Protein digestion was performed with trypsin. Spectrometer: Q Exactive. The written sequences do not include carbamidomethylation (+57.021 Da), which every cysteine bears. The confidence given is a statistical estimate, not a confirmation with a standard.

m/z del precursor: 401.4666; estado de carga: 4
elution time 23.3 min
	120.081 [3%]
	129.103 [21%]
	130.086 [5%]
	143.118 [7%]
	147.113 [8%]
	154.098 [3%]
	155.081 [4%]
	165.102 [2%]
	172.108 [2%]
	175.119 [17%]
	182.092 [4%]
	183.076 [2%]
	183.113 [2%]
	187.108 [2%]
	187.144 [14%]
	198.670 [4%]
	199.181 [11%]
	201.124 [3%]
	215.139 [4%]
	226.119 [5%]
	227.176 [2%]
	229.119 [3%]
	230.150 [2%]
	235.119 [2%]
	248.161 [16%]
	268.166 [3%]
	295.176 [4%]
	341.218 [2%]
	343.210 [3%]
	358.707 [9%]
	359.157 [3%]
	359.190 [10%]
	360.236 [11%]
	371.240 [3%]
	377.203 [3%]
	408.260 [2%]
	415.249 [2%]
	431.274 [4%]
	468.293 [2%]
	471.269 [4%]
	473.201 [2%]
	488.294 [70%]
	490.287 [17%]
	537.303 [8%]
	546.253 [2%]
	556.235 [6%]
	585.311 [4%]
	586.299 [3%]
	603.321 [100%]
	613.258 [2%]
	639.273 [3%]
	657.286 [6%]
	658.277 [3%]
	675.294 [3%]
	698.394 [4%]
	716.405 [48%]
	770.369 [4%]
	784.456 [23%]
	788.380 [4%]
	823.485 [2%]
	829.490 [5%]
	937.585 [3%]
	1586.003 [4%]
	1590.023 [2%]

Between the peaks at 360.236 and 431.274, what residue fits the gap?
A gap of 71.038 fits alanine (A), residue mass 71.037.

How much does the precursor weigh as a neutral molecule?
Take the m/z, subtract 1.00728, multiply what remains by 4, and you get 1601.837 Da.

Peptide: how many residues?
Residues: 15.

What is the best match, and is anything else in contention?
VDKDNTTIIDGAGKR
P(correct): 0.99

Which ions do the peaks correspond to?
172.11 (y3-NH3++), 175.12 (y1), 187.11 (a2), 187.14 (int(TI-CO)), 199.18 (int(II-CO)), 201.12 (int(ID-CO)), 215.14 (int(TI)), 227.18 (int(II)), 229.12 (int(ID)), 343.21 (y3-NH3), 358.71 (y7++), 359.16 (int(DKD)), 360.24 (y3), 415.25 (y8++), 431.27 (y4), 471.27 (y5-NH3), 473.20 (int(DKDN)), 488.29 (y5), 585.31 (y6-H2O), 586.30 (y6-NH3), 603.32 (y6), 698.39 (y7-H2O), 716.41 (y7), 829.49 (y8)

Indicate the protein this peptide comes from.
Chaperonin GroEL (groL, A0A0B7GQ81, Treponema phagedenis), residues 324 to 338.

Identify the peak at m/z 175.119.
The annotation at m/z 175.119 is y1, which stands for the last residue (R), charge 1+.

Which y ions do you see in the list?
y1, y3, y4, y5, y6, y7 and y8.